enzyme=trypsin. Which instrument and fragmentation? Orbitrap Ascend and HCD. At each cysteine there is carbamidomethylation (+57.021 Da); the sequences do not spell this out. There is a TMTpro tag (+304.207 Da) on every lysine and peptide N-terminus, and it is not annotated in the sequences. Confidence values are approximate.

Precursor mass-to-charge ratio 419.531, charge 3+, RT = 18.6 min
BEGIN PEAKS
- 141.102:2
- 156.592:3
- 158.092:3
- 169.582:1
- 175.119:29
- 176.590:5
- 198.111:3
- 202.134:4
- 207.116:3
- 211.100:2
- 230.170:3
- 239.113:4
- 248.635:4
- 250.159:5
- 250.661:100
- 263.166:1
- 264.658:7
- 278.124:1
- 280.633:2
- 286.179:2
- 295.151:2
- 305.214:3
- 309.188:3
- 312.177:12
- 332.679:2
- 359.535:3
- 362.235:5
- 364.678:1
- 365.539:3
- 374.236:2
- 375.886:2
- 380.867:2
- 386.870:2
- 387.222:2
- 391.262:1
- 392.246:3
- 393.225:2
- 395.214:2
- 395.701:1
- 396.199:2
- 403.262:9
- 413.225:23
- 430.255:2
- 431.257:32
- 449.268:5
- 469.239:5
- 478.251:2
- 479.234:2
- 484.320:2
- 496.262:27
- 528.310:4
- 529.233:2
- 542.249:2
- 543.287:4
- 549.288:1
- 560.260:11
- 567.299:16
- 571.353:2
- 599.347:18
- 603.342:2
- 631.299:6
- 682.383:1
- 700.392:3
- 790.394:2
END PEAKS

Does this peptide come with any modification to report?
Yes; phosphorylation on S2 and oxidation on M5.

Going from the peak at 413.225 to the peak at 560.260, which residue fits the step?
Measured gap 147.035 versus residue mass 147.035: a match to methionine (M) with oxidation.

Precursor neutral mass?
Multiplying (m/z − 1.00728) by 3 gives a neutral mass of 1255.571 Da.

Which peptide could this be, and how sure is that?
GS(ph)PAM(ox)THR (prob. 99%)

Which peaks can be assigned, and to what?
ion	m/z
y2++	156.592
y1-NH3	158.092
y1	175.119
y3-H2O++	198.111
y3++	207.116
y4-CH4SO++	248.635
y4++	280.633
y2-NH3	295.151
tag ion	305.214
y2	312.177
y6-CH4SO++	332.679
b1	362.235
y6++	364.678
prec-H3PO4+++	386.870
y3-H2O	395.214
y3-NH3	396.199
y3	413.225
b2-H3PO4	431.257
y4-CH4SO	496.262
b3-H3PO4	528.310
b2	529.233
y4-H2O	542.249
y4	560.260
y5-CH4SO	567.299
b4-H3PO4	599.347
y5	631.299